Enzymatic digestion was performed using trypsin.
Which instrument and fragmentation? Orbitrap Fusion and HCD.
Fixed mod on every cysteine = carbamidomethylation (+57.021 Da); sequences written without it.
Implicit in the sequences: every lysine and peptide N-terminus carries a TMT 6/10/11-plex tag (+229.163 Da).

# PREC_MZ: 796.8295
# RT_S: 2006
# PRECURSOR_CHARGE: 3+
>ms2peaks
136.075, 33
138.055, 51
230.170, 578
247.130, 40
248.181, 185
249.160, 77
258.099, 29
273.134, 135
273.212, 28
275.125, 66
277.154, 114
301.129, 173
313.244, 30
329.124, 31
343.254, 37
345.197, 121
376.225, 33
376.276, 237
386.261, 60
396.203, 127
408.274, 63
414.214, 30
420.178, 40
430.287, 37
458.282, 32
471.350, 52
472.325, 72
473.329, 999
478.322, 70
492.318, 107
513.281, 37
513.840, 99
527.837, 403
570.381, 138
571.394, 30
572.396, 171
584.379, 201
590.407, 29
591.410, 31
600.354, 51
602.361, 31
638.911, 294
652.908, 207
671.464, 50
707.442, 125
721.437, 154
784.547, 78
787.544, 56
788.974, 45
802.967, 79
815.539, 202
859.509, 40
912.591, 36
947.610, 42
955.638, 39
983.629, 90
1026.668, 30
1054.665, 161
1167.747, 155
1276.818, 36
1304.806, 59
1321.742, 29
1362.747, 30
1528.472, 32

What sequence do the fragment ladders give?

The precursor has m/z 796.8295 and charge 3+, which gives a neutral mass of 2387.467 Da.

y series, reading in from the C-terminus, initial value water plus a proton (19.018):
y1 376.276: +357.258 = K(+229.16)
y2 473.329: +97.053 = P
y3 572.396: +99.067 = V
y4 671.464: +99.068 = V
y5 784.547: +113.083 = L/I
y6 947.610: +163.063 = Y
From the last y ion to the intact peptide (MH+): 1440.86 = an unread stretch

b ions in order from the N-terminus, measured from a proton (1.007):
b1 345.197: +344.190 = D with the terminal +229.16
b2 458.282: +113.085 = L/I
b3 815.539: +357.257 = K(+229.16)
b4 912.591: +97.052 = P
b5 983.629: +71.038 = A
b6 1054.665: +71.036 = A
b7 1167.747: +113.082 = L/I
b8 1304.806: +137.059 = H

Across the two ladders, b 1304.806 to the complement of y 947.610: 137.07 = H

The peptide in the match is DIKPAALHHYLVVPK, at 2387.466 Da by calculation. The ladders do not distinguish L from I.

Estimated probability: 99%
Peak assignments:
mz,ion
473.329,y2
230.170,tag ion
527.837,b6^2
376.276,y1
652.908,b8^2
815.539,b3
584.379,b7^2
301.129,HY internal
572.396,y3
1054.665,b6
1167.747,b7
721.437,b9^2
273.134,HY-CO internal
345.197,b1
277.154,YL internal
492.318,b5^2
983.629,b5
802.967,b10^2
784.547,y5
249.160,YL-CO internal
275.125,HH internal
408.274,b3^2
1304.806,b8
787.544,a3
471.350,IK internal
671.464,y4
947.610,y6
859.509,b11^2
247.130,HH-CO internal
955.638,a5
513.281,HYLV internal
430.287,a2
912.591,b4
1276.818,a8
376.225,YLV internal
136.075,immonium Y
458.282,b2
1026.668,a6
414.214,HYL internal